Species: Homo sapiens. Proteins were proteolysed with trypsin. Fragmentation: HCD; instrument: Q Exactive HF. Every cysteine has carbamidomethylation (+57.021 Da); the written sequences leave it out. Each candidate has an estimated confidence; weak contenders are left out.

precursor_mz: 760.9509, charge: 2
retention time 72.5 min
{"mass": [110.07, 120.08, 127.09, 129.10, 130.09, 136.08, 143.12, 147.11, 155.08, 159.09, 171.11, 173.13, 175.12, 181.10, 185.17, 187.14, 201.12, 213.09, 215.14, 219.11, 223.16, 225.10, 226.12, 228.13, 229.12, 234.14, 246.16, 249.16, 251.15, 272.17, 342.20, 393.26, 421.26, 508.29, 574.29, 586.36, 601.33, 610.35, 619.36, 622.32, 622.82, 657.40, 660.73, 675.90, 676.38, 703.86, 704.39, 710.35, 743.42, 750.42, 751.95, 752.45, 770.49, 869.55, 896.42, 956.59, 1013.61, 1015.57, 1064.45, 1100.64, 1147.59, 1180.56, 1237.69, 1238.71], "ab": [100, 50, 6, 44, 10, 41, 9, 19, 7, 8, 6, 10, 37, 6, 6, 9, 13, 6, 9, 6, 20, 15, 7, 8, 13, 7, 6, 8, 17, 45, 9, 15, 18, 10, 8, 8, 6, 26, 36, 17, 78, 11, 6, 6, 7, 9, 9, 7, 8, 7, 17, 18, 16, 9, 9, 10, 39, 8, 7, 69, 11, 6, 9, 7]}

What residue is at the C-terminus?
Arginine (R).

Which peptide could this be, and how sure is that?
IGIHSGSVLAGVVGVR - 0.99

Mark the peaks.
110.07 (immonium H), 143.12 (a2), 171.11 (b2), 175.12 (y1), 223.16 (internal-IH-CO), 225.10 (internal-HS), 228.13 (internal-AGV), 251.15 (internal-IH), 393.26 (a4), 421.26 (b4), 508.29 (b5), 586.36 (y6), 610.35 (y13-H2O++), 619.36 (y13++), 657.40 (y7), 675.90 (y14++), 751.95 (prec-H2O++), 752.45 (prec-H2O++ isotope), 770.49 (y8), 869.55 (y9), 956.59 (y10), 1013.61 (y11), 1100.64 (y12)

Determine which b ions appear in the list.
b2, b4 and b5.